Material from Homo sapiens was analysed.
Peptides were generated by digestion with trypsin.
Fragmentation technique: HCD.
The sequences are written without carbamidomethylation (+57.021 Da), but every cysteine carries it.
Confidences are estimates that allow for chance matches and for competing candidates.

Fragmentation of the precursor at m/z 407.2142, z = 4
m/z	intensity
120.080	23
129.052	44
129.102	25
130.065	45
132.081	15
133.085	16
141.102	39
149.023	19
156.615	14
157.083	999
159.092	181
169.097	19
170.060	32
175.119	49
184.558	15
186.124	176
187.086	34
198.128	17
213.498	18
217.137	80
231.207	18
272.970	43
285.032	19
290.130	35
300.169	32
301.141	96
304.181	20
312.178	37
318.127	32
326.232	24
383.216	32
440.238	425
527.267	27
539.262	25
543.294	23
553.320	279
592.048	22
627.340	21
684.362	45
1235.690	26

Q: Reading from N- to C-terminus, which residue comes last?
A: R = arginine.

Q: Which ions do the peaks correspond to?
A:
mz,ion
440.24,y4
553.32,y5
159.09,Imm-W
186.12,a2
175.12,y1
684.36,y6
312.18,y2
383.22,y3
543.29,int DKWL

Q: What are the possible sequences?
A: {"NVDKWLWMLGAHR": "secure"}

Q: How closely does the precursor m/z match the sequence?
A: The calculated m/z comes out at 407.2147, for an error of -1.2 ppm.

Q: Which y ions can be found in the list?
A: y1, y2, y3, y4, y5 and y6.

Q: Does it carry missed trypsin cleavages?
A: Cleavage did not occur after K4; the total is 1.